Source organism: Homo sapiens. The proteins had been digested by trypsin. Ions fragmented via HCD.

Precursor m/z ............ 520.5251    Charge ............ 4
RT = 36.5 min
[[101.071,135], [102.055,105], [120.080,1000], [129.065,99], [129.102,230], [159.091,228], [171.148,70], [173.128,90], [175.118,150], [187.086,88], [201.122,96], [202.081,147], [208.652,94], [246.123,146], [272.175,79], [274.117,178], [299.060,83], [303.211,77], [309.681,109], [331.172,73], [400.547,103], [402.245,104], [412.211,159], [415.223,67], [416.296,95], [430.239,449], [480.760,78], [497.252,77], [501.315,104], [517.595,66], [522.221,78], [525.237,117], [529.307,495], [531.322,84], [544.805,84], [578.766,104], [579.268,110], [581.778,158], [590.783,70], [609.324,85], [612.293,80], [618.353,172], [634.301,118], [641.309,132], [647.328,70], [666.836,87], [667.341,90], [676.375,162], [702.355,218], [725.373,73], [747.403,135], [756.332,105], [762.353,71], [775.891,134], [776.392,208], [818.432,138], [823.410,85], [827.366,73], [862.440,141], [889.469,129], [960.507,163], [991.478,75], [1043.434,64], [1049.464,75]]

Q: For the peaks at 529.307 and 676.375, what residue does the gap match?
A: Difference 147.068, in line with phenylalanine (F) (residue mass 147.068).

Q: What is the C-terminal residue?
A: The residue is arginine (R).

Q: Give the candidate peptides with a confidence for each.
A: RSSVVFADEKAAAESDLKR (near certain)

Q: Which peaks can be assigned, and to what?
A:
120.080 Imm-F
529.307 b5
430.239 b4
702.355 y13²⁺
776.392 y14²⁺ isotope
618.353 y5
960.507 y9
676.375 b6
175.118 y1
862.440 b8
818.432 y7
775.891 y14²⁺
889.469 y8
309.681 y5²⁺
102.055 Imm-E
501.315 a5
402.245 a4
416.296 y3
208.652 y3²⁺
609.324 y11²⁺
531.322 y4
544.805 y10²⁺
480.760 y9²⁺
303.211 y2
991.478 b9
331.172 b3
517.595 y14³⁺
Probable co-eluting peptide: GASWIDTADGSANHR/3 at m/z 519.90, with b2 129.065, y4 497.252, y6 641.309, y7 756.332, y8 827.366